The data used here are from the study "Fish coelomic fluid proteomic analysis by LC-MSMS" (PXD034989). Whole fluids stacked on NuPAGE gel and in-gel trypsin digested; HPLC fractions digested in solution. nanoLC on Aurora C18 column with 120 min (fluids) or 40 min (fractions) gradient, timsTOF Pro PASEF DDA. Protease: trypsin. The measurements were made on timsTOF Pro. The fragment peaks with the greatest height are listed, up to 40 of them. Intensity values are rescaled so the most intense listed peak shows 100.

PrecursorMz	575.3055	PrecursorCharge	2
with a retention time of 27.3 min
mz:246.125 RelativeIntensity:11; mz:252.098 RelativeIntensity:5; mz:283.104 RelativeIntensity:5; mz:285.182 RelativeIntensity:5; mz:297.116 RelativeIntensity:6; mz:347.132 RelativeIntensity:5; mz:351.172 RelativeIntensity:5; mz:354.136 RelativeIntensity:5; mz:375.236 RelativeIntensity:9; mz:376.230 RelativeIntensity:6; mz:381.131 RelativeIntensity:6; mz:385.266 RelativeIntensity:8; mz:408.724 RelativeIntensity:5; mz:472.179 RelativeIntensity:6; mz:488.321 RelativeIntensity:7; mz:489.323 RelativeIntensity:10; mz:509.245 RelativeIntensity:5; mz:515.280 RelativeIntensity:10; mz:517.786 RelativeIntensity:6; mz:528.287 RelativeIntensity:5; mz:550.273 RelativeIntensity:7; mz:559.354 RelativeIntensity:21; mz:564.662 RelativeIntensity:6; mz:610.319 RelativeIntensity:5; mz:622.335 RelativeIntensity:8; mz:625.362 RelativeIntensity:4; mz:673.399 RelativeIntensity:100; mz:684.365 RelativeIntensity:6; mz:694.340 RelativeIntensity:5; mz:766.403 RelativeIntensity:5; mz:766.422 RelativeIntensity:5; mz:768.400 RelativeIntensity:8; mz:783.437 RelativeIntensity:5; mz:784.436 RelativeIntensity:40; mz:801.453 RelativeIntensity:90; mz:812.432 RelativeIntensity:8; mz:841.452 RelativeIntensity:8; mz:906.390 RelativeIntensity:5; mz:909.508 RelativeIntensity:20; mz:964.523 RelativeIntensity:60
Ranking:
#1 GQYQNALTVR - 0.99
Elemental formula: C49H80N16O16; Calculated monoisotopic mass: 1148.5938 Da; Error: +2.3 ppm; Explained intensity: 61%; Measured neutral mass: 1148.596 Da; Order not fixed by the main ion series: G1-Q2, T8-R10
Interpreted peaks:
375.236	y3
488.321	y4
559.354	y5
673.399	y6
783.437	y7-18
784.436	y7-17
801.453	y7
964.523	y8